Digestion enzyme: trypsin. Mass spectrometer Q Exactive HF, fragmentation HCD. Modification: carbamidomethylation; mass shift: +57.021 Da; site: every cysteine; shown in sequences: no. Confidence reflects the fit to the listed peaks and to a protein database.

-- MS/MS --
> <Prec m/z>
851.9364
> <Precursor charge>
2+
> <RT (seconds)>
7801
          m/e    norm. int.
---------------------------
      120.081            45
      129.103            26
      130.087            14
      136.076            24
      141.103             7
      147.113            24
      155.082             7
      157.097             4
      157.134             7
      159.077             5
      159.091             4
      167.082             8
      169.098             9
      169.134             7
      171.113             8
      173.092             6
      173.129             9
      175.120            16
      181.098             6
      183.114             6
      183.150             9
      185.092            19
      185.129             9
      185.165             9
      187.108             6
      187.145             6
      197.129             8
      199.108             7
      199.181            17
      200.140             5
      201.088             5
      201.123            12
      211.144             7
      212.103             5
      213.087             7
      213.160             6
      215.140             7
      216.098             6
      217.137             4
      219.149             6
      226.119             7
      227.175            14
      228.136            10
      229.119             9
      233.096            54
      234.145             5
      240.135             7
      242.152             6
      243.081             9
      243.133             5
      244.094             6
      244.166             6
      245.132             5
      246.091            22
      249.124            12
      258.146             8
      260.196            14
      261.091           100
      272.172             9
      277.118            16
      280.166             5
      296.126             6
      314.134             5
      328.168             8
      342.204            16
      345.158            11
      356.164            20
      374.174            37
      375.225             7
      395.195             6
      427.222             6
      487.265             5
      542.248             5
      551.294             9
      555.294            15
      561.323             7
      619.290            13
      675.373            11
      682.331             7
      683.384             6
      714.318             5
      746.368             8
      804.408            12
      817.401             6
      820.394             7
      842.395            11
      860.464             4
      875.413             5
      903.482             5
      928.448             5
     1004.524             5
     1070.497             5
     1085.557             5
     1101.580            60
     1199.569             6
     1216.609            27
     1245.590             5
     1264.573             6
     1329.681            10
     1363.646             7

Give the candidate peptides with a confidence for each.
1. EMLIDPTVENSVDLK (99%)

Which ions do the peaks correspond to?
129.103 y1-H2O, 130.087 y1-NH3, 147.113 y1, 233.096 a2, 243.081 b2-H2O, 260.196 y2, 261.091 b2, 296.126 internal DPT-H2O, 314.134 internal DPT, 342.204 internal LID, 356.164 b3-H2O, 374.174 b3, 375.225 y3, 427.222 internal IDPT, 487.265 b4, 551.294 y10²⁺, 561.323 y5, 675.373 y6, 804.408 y7, 903.482 y8, 1004.524 y9, 1101.580 y10, 1199.569 y11-NH3, 1216.609 y11, 1329.681 y12

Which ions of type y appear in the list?
y1, y2, y3, y5, y6, y7, y8, y9, y10, y11 and y12.